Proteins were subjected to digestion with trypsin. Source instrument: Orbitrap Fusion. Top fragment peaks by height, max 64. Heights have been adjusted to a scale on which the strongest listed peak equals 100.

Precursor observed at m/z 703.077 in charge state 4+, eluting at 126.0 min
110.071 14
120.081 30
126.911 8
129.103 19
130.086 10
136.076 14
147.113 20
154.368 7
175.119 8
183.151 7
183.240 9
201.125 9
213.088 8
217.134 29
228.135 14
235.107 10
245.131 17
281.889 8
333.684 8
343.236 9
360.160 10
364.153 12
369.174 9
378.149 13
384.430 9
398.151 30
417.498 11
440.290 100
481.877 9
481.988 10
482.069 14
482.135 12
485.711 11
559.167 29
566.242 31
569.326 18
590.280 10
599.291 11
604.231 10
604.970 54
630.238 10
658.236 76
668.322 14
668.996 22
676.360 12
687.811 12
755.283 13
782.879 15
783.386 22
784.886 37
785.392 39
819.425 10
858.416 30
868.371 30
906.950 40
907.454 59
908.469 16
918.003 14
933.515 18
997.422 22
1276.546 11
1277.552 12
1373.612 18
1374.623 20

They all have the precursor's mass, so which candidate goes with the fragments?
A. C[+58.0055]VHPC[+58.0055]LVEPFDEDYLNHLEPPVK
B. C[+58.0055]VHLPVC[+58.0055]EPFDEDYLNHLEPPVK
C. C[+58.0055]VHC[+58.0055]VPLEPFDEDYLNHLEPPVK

C, sequence C[+58.0055]VHC[+58.0055]VPLEPFDEDYLNHLEPPVK. Matching b and y ions: 12 for A, 12 for B and 16 for C.

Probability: 99%
Annotated peaks: 147.11 is y1, 343.24 is y3, 440.29 is y4, 569.33 is y5, 933.52 is y8, 784.89 is y13(2+), 858.42 is y14(2+), 906.95 is y15(2+), 604.97 is y15(3+), 398.15 is b3, 559.17 is b4, 658.24 is b5, 755.28 is b6, 378.15 is b6(2+), 868.37 is b7, 997.42 is b8, 129.10 is y1-H2O, 130.09 is y1-NH3, 630.24 is a5, 217.13 is internal PF-CO, 228.14 is internal LN, 245.13 is internal PF, 360.16 is internal PFD, 604.23 is internal PFDED, 110.07 is immonium H, 120.08 is immonium F, 136.08 is immonium Y, 785.39 is y13(2+) isotope, 907.45 is y15(2+) isotope